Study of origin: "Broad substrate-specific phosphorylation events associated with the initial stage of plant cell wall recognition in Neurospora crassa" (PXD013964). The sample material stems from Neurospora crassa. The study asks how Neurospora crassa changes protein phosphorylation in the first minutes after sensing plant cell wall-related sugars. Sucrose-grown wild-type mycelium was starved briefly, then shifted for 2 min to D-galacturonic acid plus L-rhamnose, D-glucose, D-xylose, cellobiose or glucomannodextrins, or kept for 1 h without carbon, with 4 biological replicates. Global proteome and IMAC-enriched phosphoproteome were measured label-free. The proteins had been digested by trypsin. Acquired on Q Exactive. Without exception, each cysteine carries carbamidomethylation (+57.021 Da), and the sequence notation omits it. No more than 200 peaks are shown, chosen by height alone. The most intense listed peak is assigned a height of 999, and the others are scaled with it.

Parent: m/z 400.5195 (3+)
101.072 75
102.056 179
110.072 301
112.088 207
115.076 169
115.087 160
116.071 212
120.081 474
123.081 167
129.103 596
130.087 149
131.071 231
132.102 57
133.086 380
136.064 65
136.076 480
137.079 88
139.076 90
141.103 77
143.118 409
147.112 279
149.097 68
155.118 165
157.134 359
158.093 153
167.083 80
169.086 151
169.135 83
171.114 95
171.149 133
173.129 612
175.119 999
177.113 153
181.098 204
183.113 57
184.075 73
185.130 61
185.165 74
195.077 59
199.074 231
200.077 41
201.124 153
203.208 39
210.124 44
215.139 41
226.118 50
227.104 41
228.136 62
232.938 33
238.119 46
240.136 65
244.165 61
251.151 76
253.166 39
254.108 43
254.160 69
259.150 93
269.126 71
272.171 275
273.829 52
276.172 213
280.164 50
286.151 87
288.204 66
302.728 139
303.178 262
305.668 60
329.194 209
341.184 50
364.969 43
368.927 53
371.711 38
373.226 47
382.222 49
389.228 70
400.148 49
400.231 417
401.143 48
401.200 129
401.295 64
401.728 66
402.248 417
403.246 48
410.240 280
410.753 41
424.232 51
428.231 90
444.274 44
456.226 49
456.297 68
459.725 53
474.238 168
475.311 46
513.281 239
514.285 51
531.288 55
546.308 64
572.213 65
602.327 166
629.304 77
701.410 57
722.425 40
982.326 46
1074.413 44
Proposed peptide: KFT(+79.97)DPEVQR
Posterior probability: 0.99
Mods: phosphorylation on T3; Elemental formula: C49H79N14O19P; Matched intensity: 26%; Species: Neurospora crassa
Ions assigned: y1 at 175.119; imm. F at 120.081; y3 at 402.248; y2 at 303.178; y4-H2O at 513.281; b2 at 276.172; imm. R-NH3 at 112.088; imm. E at 102.056; b4-H3PO4 at 474.238; y1-NH3 at 158.093; y2-NH3 at 286.151; imm. Q at 101.072; b4 at 572.213; y5-H2O^2+ at 305.668; y4 at 531.288; y4-H2O M+1 at 514.285